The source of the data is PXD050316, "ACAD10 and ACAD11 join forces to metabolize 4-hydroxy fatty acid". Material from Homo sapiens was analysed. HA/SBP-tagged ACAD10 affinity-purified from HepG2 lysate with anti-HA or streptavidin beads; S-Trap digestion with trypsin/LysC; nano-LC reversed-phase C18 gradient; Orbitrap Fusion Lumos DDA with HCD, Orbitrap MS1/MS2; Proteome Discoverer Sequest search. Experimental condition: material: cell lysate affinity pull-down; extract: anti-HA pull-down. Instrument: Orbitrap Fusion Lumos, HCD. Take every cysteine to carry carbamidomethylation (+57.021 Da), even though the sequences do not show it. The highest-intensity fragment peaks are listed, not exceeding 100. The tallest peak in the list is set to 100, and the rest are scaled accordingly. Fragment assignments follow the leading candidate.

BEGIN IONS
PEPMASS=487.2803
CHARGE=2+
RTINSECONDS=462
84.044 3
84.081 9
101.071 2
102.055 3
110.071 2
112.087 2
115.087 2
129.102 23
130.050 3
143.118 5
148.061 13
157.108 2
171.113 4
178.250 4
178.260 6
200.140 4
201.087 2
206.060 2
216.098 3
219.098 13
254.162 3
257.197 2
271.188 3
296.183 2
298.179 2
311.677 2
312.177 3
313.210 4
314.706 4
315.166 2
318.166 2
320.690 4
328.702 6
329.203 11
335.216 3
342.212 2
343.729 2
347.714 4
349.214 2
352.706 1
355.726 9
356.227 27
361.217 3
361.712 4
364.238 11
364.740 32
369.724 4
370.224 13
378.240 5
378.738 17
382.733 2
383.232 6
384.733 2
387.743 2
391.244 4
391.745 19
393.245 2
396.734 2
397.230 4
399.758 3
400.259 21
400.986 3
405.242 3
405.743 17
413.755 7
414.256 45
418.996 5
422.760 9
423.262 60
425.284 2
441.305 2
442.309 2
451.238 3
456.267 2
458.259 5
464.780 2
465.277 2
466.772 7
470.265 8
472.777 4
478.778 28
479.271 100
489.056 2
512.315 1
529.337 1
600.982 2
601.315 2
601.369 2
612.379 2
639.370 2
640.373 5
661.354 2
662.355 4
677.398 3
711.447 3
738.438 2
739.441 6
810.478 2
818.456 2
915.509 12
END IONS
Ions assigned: y1 +E = 148.061; y2 +A = 219.098; y3 +V = 318.166; y6 +KSQ = 661.354; b2 +RR = 313.210; b3 +K = 441.305; b5^2+ +SQ = 328.702; b7^2+ +VA = 413.755; y1-18 = 130.050; y2-18 = 201.087; b2-17 = 296.183; b5-17 = 639.370; b6-17 = 738.438; b6-17^2+ = 369.724; b7-17^2+ = 405.242; immonium E-18 = 84.044; immonium K-17 = 84.081; immonium Q = 101.071; immonium E = 102.055; immonium R-17 = 112.087
Best candidate: RRKSQVAE [0.90]
Modifications: none | Molecular formula: C39H72N16O13 | Calculated monoisotopic mass: 972.5465 Da | Mass error: -0.4 ppm | Share of listed intensity explained: 11% | Protein: MKI67 FHA domain-interacting nucleolar phosphoprotein (NIFK, Q9BYG3)